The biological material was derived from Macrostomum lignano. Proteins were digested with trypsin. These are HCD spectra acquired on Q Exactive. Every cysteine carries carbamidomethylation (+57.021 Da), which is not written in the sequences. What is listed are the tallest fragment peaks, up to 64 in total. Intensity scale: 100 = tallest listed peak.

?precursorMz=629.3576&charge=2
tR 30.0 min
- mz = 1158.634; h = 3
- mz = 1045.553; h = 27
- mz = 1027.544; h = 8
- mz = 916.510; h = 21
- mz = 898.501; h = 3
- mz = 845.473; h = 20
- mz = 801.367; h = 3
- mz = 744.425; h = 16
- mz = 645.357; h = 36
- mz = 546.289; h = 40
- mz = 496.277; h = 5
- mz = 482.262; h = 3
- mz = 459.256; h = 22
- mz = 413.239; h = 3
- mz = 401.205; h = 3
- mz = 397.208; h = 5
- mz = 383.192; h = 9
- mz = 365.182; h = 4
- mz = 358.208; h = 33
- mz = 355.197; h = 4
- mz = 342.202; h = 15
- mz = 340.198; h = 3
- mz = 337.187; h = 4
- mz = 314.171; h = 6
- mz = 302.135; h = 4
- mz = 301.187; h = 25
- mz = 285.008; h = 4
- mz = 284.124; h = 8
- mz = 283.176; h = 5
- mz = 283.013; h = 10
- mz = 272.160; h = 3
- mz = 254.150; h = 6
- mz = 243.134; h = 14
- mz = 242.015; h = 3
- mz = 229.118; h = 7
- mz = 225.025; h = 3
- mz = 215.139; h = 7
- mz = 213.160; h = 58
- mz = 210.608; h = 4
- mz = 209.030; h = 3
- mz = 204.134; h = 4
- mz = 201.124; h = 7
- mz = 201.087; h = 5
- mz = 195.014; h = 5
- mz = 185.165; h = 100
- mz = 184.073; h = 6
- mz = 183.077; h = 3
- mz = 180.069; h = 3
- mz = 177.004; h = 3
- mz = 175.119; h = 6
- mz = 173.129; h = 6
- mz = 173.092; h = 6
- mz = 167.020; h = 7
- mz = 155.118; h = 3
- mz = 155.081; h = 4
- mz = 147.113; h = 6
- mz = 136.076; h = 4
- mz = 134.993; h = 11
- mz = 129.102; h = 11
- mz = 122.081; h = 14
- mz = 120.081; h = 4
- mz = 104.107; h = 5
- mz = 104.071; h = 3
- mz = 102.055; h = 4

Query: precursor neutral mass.
By the relation M = (m/z − 1.00728) × 2, M is 1256.701 Da.

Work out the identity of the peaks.
185.165 a2, 213.160 b2, 546.289 y6, 645.357 y7, 358.208 y4, 1045.553 y11, 301.187 y3, 459.256 y5, 916.510 y10, 845.473 y9, 744.425 y8, 342.202 b3, 243.134 internal LE, 129.102 y1-H2O, 1027.544 y11-H2O, 284.124 internal EAT-H2O, 201.124 internal TV, 215.139 internal LE-CO, 314.171 internal LEA, 173.092 internal AT, 254.150 internal ATV-H2O, 173.129 internal TV-CO, 147.113 y1, 201.087 internal EA, 496.277 b5-H2O, 283.176 y3-H2O, 102.055 imm. E, 302.135 internal EAT, 155.081 internal GP, 204.134 y2, 340.198 y4-H2O, 183.077 internal EA-H2O, 272.160 internal ATV, 898.501 y10-H2O, 413.239 b4, 401.205 internal EATV, 1158.634 y12

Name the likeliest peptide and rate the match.
VLEATVVSTGPGK
Estimated probability: 0.99

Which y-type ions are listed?
y1, y2, y3, y4, y5, y6, y7, y8, y9, y10, y11 and y12.

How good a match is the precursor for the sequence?
Since the calculated m/z is 629.3561, the error works out to +2.4 ppm.

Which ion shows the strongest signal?
m/z 185.165 corresponds to a2, i.e. the first 2 residues (VL), charge 1+, minus CO.